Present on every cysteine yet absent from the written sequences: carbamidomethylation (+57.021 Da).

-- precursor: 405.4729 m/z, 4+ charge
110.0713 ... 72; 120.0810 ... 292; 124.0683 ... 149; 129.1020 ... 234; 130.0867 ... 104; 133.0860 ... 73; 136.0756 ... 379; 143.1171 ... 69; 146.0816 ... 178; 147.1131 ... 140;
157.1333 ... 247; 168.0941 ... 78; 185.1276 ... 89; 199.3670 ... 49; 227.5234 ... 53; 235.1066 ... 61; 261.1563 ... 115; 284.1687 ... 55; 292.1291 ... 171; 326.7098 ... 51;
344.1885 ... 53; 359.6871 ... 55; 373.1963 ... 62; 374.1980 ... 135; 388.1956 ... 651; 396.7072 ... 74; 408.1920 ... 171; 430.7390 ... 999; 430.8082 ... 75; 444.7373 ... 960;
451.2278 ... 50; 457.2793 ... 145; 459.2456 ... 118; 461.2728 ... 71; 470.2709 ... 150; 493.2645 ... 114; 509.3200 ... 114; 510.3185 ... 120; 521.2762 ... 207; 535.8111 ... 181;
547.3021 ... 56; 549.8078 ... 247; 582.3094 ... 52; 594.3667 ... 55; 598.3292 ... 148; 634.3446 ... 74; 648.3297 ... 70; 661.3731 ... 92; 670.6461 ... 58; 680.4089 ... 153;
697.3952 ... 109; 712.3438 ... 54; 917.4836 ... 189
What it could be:
  FRREEGIPLLM(+15.99)NK (confidence 99%)
Modifications: oxidation on M11
Theoretical neutral mass: 1617.8661 Da
Intensity explained: 40%
Bonds covered: 8 of 12
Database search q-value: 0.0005
From protein: Probable 2-methylcitrate dehydratase (PDH1, Q12428)
Order taken from the database: F1-E5
Marked peaks: 147.1131 = y1 | 261.1563 = y2 | 408.1920 = y3 | 521.2762 = y4 | 359.6871 = b5 2+ | 388.1956 = b6 2+ | 444.7373 = b7 2+ | 493.2645 = b8 2+ | 549.8078 = b9 2+ | 129.1020 = y1-H2O | 130.0867 = y1-NH3 | 457.2793 = y4-CH4SO | 120.0810 = imm(F)

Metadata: The sample is from Saccharomyces cerevisiae. Conditions of this sample: material: mitochondria. The digesting enzyme was trypsin. Instrument used: Orbitrap Exploris 480.